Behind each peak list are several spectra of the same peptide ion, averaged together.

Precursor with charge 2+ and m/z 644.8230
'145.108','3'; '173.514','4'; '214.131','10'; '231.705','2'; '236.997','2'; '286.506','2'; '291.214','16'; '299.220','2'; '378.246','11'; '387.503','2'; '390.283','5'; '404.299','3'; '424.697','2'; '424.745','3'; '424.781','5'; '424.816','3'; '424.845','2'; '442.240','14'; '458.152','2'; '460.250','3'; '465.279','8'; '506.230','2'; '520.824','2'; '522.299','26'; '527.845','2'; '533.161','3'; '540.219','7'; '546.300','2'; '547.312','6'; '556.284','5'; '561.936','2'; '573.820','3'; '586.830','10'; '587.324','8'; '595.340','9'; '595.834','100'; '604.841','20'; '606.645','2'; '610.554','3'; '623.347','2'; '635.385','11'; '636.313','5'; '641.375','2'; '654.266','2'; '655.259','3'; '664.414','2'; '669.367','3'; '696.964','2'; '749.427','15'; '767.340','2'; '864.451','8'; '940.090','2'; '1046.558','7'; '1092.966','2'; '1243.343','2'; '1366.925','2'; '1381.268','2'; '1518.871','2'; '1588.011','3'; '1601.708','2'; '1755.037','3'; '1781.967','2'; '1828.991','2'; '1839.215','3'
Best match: [iTRAQ4plex]-S[Phospho]IDNLGSSK[iTRAQ4plex]
P(correct): 99%
Also possible: -
PTMs: an iTRAQ 4-plex tag on the N-terminus, phosphorylation on S1 and an iTRAQ 4-plex tag on K9; Molecular formula: C45[13C]6H90N13[15N]2O21P; Monoisotopic mass: 1287.6315 Da
Peak identities: cleaved tag = 145.108, y1 = 291.214, y2 = 378.246, b3-H3PO4 = 442.240, y3 = 465.279, y4 = 522.299, b3 = 540.219, b4-H3PO4 = 556.284, precursor-H3PO4^2+ = 595.834, y5 = 635.385, precursor-NH3^2+ = 636.313, b4 = 654.266, b5-H3PO4 = 669.367, y6 = 749.427, b5 = 767.340, y7 = 864.451

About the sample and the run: Sample source (organism): Plasmodium falciparum. The technique used to fragment the peptides was HCD.